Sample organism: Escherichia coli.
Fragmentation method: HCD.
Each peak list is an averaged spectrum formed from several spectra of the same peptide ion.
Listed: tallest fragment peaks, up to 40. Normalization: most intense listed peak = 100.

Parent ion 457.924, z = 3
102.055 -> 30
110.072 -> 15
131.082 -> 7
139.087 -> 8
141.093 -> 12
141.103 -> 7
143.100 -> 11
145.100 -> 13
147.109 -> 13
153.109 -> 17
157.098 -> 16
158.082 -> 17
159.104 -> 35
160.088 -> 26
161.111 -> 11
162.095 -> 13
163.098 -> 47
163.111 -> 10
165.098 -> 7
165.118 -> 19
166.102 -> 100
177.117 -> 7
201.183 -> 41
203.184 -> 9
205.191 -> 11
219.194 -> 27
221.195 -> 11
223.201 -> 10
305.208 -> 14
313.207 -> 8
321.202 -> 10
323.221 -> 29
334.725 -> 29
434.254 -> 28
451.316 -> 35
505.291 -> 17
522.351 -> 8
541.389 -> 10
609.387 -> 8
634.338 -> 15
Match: [iTRAQ8plex]-EAEESAK[iTRAQ8plex] (very strong)
Molecular formula: C44[13C]14H98N14[15N]2O21 | Taxon: Escherichia coli
What each peak is:
102.055 → immonium E
305.208 → whole tag
434.254 → b1
451.316 → y1
505.291 → b2
522.351 → y2
609.387 → y3
634.338 → b3